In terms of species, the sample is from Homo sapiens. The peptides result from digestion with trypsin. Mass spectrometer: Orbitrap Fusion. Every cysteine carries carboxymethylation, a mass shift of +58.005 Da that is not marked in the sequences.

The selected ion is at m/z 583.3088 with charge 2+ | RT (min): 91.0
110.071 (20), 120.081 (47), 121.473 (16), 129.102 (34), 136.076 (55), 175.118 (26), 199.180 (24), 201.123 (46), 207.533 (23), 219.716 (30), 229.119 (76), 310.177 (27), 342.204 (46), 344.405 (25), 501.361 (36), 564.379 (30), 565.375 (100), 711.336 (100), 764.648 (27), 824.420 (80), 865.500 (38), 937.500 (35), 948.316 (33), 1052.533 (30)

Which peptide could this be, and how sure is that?
#1 LDLLEANSYK	99%

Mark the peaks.
| m/z | ion |
|---|---|
| 711.336 | y6 |
| 824.420 | y7 |
| 229.119 | b2 |
| 136.076 | immonium Y |
| 201.123 | a2 |
| 342.204 | b3 |
| 937.500 | y8 |
| 129.102 | y1-H2O |
| 1052.533 | y9 |
| 310.177 | y2 |